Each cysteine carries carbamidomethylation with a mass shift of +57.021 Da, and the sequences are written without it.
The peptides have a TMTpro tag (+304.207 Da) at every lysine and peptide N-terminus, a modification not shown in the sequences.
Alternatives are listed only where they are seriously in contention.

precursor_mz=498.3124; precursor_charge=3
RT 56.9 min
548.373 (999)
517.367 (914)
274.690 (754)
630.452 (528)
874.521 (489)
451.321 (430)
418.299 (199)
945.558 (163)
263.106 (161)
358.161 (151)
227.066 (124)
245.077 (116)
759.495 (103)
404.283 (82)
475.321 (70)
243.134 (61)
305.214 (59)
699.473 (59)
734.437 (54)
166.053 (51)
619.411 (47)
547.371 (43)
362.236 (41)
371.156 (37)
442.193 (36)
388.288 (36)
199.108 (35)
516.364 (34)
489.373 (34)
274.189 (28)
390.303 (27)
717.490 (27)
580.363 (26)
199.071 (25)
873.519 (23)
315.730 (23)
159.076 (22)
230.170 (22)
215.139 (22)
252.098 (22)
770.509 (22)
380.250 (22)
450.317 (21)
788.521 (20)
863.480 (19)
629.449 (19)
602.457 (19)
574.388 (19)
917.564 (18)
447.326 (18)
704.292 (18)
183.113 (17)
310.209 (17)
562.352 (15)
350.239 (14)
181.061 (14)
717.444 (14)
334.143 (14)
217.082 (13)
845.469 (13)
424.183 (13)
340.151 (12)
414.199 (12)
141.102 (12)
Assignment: LVIEDAPK
Posterior probability: 99%
Molecular formula: C56[13C]14H119N11[15N]4O19
Error: -0.3 ppm
Intensity explained: 82%
Bond coverage: 7 of 7
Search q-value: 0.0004
Organism: Mus musculus
Matched peaks: 215.139 is internal IE-CO, 217.082 is internal ED-CO, 227.066 is internal ED-H2O, 243.134 is internal IE, 245.077 is internal ED, 274.690 is y2 2+, 305.214 is cleaved tag, 310.209 is y3 2+, 340.151 is internal IED-H2O, 358.161 is internal IED, 390.303 is a1, 418.299 is b1, 451.321 is y1, 489.373 is a2, 517.367 is b2, 548.373 is y2, 602.457 is a3, 619.411 is y3, 630.452 is b3, 734.437 is y4, 759.495 is b4, 845.469 is y5-H2O, 863.480 is y5, 874.521 is b5, 917.564 is a6, 945.558 is b6

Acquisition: Material from Mus musculus was analysed. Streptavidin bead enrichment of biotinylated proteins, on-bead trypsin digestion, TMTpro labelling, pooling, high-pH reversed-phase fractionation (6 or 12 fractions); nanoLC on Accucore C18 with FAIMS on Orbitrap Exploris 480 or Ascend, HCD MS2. Peptides were produced with trypsin as the protease. The technique used to fragment the peptides was HCD.